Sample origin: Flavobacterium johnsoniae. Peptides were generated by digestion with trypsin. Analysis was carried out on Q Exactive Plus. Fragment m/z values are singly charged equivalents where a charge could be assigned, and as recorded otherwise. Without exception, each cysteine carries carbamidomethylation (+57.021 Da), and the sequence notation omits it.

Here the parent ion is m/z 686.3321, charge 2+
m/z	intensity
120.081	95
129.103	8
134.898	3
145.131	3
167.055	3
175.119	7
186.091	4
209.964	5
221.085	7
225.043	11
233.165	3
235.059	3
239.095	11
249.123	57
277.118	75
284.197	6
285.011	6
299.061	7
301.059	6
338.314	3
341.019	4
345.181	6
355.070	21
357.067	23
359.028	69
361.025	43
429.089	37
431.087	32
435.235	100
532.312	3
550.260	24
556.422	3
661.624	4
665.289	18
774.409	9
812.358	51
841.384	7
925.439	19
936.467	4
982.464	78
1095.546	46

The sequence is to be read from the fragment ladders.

The precursor ion at m/z 686.3321 carries charge 2+, so its neutral mass is 1370.650 Da.

Series: y; read from: C-terminus; start: water plus a proton (19.018):
y1 175.119: +156.101 = R
y3 435.235: +260.116 = tentatively L/I + M(+15.99), or P + Y, order unknown
y4 550.260: +115.025 = D
y5 665.289: +115.029 = D
y6 812.358: +147.069 = F
y7 925.439: +113.081 = L/I
y8 982.464: +57.025 = G
y9 1095.546: +113.082 = L/I
MH+ exceeds the last y ion by 276.11, corresponding to tentatively E + F, order unknown

So far the sequence reads [276.11]LGLFDD[260.116]R, with masses in place of the unread parts. Any L could be I.

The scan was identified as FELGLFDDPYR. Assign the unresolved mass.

Gap 276.11 -> FE (276.111)
Gap 260.116 -> PY (260.116)
Peptide mass: 1370.651 Da (calculated).

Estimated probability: 99%
Peak annotations:
- imm F, 120.081
- y1, 175.119
- a2, 249.123
- b2, 277.118
- internal LGL, 284.197
- y3, 435.235
- y4, 550.260
- y5, 665.289
- y6, 812.358
- y7, 925.439
- y8, 982.464
- y9, 1095.546